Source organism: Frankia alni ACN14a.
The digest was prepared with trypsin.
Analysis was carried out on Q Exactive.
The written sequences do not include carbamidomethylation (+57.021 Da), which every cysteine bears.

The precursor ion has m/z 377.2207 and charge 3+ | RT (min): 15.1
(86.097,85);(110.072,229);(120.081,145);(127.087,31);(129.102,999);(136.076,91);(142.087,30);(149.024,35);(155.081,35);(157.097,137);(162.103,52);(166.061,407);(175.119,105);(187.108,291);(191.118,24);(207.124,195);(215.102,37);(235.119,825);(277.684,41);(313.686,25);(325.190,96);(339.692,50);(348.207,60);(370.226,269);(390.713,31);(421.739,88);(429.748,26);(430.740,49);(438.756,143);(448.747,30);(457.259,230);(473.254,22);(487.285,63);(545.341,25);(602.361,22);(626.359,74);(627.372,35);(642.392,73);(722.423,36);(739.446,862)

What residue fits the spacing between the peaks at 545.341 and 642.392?
The peaks are 97.051 apart, matching proline (P) with residue mass 97.053.

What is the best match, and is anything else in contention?
GVPHPPRKEL (0.99)

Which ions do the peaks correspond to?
[(545.341, "y4"), (642.392, "y5"), (739.446, "y6"), (370.226, "y6++"), (438.756, "y7++"), (487.285, "y8++"), (325.190, "y8+++"), (157.097, "b2"), (722.423, "y6-NH3"), (429.748, "y7-H2O++"), (129.102, "a2"), (207.124, "int PH-CO"), (235.119, "int PH"), (86.097, "immonium L/I"), (110.072, "immonium H")]